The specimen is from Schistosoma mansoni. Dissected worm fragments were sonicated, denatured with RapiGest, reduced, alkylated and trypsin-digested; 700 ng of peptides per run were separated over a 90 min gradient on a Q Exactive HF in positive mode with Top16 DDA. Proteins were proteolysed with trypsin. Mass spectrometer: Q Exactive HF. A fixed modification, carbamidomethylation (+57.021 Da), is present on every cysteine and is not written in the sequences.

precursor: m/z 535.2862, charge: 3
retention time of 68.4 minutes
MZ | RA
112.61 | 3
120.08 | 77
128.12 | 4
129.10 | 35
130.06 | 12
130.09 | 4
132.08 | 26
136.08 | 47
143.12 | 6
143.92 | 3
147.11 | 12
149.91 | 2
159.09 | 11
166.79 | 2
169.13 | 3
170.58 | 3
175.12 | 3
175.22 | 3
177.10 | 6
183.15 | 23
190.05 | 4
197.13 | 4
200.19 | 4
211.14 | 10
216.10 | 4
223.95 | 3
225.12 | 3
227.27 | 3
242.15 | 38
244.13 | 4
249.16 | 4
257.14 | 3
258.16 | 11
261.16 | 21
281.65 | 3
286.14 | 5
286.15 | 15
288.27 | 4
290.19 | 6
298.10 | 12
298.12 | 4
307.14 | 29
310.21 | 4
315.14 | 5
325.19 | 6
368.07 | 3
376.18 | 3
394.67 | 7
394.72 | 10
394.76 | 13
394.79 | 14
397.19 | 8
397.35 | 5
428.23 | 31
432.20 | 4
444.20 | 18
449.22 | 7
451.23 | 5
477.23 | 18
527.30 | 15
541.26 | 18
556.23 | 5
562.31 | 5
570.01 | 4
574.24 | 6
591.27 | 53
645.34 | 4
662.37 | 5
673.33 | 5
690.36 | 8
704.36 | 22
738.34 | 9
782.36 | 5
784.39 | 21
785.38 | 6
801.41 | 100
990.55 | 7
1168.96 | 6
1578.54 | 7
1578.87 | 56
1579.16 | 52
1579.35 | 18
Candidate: LQWVYIPLNTDNK
P(correct): 99%
PTMs: none
Elemental formula: C75H114N18O21
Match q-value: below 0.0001
Stretches of unproven order: L1-Q2
Matched peaks: 129.10 (y1-H2O), 130.09 (y1-NH3), 136.08 (Y immonium), 147.11 (y1), 159.09 (W immonium), 225.12 (b2-NH3), 242.15 (b2), 244.13 (y2-NH3), 261.16 (y2), 325.19 (int PLN), 376.18 (y3), 428.23 (b3), 449.22 (int WVY), 477.23 (y4), 527.30 (b4), 541.26 (int PLNTD), 574.24 (y5-NH3), 591.27 (y5), 662.37 (a5), 673.33 (b5-NH3), 690.36 (b5), 704.36 (y6), 784.39 (y7-NH3), 801.41 (y7)